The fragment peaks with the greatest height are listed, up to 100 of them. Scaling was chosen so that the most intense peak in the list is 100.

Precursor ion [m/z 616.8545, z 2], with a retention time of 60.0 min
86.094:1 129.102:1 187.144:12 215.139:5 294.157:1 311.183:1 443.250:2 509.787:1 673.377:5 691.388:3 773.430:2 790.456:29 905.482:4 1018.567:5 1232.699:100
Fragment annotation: 790.456 y7, 905.482 y8, 1018.567 y9, 509.787 y9^2, 215.139 b2, 443.250 b4, 773.430 y7-NH3, 187.144 a2, 1232.699 precursor, 311.183 internal PGR, 673.377 internal PGRFSK, 86.094 L/I immonium
Candidate: TLLDPGRFSKV - 90%
PTMs: none | Calculated monoisotopic mass: 1231.6925 Da | Backbone bonds with an ion: 3 of 10 | From protein: AT-rich interactive domain-containing protein 1A (ARID1A, O14497) | Measured neutral mass: 1231.694 Da

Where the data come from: The sample was prepared from Homo sapiens. Experimental condition: run type: fraction series; strain: SK-N-MC expressing HLA-A*02:01; material: cells; health: Ewing sarcoma; treatment: untreated; extract: HLA class I peptides (bb7.2 immunoprecipitation); fraction: 2. The peptides were measured without protease digestion. Spectra from Orbitrap Fusion.